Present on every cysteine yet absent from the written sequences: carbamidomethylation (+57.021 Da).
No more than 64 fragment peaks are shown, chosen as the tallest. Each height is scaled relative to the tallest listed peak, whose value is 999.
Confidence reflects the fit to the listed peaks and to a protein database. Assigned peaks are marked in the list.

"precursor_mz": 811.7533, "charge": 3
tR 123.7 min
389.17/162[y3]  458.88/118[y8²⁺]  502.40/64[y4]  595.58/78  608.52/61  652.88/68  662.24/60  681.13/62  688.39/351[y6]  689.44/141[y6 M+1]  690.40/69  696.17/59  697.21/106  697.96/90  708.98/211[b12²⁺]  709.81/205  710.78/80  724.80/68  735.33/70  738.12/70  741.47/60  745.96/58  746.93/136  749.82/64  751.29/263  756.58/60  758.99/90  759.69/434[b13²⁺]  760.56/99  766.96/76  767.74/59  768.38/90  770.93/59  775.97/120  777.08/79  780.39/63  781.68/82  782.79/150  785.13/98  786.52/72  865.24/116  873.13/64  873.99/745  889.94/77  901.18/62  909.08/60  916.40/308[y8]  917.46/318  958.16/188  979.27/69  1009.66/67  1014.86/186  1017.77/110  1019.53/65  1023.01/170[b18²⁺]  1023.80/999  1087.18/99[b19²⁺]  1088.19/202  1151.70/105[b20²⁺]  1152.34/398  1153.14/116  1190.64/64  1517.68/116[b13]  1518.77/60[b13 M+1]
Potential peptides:
  DVMNMEKEIVNLTPMSVIKEI	90%
Modified residues: none
Molecular formula: C105H181N25O34S3
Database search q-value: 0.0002
Species: Schizosaccharomyces pombe
Measured neutral mass: 2432.238 Da
Order taken from the database: D1-L12, P14-M15, S16-V17

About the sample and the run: The analysed material came from Schizosaccharomyces pombe OY26. Sample details: strain: oy26; material: whole cell lysate; extract: in-gel digest with AspN. Proteins were proteolysed with Asp-N. Precursors were fragmented using CID; instrument: LTQ Orbitrap Elite. Fragments were measured at unit resolution, so match them within 0.5 m/z.